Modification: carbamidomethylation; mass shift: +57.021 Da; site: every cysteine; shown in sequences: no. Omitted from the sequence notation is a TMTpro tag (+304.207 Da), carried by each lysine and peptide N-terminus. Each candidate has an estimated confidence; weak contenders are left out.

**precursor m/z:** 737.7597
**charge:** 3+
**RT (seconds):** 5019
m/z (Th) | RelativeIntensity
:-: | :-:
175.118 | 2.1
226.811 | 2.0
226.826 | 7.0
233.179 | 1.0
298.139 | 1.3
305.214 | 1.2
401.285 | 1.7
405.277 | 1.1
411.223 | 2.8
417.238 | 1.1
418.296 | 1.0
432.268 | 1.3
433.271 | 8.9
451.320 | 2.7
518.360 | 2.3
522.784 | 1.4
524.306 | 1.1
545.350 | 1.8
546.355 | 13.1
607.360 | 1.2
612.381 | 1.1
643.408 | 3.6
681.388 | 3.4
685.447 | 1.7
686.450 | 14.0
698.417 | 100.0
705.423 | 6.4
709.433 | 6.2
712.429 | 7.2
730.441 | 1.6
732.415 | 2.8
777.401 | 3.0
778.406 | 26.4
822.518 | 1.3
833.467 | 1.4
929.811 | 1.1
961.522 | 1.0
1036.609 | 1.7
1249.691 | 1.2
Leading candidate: LQADTQTLDVLPPQVLR
Match probability: 0.99
Modified residues: only the fixed ones | Precursor mass error: -1.0 ppm | Backbone bonds with an ion: 10 of 16 | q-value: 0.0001 | Stretches of unproven order: A3-D4, T7-L8, D9-V10, P13-L16
Explained peaks: 546.355 = b2, 709.433 = y6, 681.388 = y12-NH3++, 732.415 = b4, 518.360 = a2, 175.118 = y1, 1036.609 = y9, 833.467 = b5, 822.518 = y7, 305.214 = tag ion, 612.381 = y5, 961.522 = b6, 418.296 = b1

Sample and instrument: Cleaved with trypsin. The instrument was Orbitrap Fusion Lumos.